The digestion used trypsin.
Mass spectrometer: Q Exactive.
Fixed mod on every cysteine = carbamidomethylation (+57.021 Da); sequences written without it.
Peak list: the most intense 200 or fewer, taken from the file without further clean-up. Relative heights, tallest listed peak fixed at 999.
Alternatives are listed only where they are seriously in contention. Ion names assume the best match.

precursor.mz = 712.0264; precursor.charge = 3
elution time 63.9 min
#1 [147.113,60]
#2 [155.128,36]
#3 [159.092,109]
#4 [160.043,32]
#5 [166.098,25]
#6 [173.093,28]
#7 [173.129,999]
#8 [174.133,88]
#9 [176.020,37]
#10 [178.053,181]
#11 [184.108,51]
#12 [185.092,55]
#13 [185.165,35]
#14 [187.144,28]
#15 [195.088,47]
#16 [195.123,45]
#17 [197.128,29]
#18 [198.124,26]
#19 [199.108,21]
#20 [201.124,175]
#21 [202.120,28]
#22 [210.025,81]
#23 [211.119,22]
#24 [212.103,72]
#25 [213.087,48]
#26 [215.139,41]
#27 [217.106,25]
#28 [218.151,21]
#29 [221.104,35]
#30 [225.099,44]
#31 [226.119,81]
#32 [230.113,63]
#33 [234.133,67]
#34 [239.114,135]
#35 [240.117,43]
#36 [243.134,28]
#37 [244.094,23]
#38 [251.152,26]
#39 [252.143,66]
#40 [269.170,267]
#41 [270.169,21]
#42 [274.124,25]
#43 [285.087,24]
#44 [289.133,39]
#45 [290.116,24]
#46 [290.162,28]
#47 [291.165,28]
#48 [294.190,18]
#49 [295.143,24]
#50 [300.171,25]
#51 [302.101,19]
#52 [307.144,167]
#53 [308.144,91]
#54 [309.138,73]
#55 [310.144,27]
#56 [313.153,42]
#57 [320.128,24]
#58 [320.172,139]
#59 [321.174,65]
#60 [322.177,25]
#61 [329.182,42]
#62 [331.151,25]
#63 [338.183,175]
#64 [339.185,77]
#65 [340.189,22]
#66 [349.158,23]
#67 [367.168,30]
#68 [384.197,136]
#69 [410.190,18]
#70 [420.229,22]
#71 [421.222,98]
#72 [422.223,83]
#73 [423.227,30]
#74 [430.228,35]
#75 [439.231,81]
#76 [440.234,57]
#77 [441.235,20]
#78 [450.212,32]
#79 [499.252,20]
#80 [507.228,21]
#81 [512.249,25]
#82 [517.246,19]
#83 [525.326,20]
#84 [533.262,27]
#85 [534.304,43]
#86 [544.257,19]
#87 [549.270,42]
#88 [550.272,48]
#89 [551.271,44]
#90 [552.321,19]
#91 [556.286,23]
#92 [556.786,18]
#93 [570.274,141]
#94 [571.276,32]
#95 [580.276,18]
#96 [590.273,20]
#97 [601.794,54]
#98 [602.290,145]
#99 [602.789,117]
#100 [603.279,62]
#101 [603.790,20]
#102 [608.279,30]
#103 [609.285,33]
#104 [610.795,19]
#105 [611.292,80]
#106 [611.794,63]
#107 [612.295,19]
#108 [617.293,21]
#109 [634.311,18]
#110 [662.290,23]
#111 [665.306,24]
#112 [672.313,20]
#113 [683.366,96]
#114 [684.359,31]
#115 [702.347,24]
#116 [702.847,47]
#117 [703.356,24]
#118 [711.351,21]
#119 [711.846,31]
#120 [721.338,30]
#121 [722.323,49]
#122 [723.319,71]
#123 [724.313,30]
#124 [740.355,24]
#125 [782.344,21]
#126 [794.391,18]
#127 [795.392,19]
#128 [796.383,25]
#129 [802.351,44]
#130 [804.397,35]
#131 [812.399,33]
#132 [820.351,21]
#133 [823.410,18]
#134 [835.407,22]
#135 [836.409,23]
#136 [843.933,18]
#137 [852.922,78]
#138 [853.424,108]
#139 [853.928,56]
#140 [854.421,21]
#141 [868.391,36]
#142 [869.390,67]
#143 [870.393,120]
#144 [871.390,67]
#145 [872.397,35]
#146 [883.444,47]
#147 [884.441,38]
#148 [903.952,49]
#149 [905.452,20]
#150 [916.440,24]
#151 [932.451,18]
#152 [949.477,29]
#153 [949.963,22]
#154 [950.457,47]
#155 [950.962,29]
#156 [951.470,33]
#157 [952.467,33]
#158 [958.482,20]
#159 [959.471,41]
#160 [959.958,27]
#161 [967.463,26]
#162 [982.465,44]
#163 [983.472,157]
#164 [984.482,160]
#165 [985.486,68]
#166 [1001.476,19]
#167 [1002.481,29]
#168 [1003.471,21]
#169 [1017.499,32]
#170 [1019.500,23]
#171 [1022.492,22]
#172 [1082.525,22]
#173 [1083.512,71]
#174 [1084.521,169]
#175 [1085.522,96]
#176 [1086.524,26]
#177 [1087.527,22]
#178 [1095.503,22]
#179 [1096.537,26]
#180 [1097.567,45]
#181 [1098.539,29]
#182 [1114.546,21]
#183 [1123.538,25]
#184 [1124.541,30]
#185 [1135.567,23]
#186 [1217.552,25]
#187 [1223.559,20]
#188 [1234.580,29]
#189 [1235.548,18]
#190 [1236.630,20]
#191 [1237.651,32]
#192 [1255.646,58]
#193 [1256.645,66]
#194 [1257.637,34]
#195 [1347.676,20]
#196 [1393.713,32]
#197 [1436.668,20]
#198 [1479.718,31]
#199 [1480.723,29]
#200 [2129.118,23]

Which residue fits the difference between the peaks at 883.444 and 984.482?
Observed 101.038, residue mass 101.048, matched to threonine (T).

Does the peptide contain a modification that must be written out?
Yes, specifically a heavy SILAC label on K19.

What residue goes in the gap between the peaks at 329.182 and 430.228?
Spacing 101.046 -> threonine (T), residue mass 101.048.

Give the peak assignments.
155.13 → y1
269.17 → y2
384.20 → y3
570.27 → y4
683.37 → y5
812.40 → y6
883.44 → y7
984.48 → y8
1097.57 → y9
1255.65 → y11
1479.72 → y13
740.36 → y13^2
804.40 → y14^2
852.92 → y15^2
967.46 → y17^2
201.12 → b2
329.18 → b3
430.23 → b4
252.14 → y2-NH3
367.17 → y3-NH3
794.39 → y6-H2O
1237.65 → y11-H2O
795.39 → y14-H2O^2
843.93 → y15-H2O^2
958.48 → y17-H2O^2
1019.50 → b10-H2O
1234.58 → b12-NH3
173.13 → a2
313.15 → PQS internal
450.21 → PQSH internal
507.23 → PQSHG internal
608.28 → PQSHGT internal
159.09 → W immonium
174.13 → a2 isotope
571.28 → y4 isotope
853.42 → y15^2 isotope
853.93 → y15^2 2nd isotope
884.44 → y7 isotope
985.49 → y8 isotope
1256.65 → y11 isotope
1480.72 → y13 isotope

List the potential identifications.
{"SIQTPQSHGTLTAELWDNK(+8)": "very strong"}

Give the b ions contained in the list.
b2, b3 and b4.

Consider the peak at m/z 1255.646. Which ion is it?
m/z 1255.646 = y11; the last 11 residues (GTLTAELWDNK), charge 1+.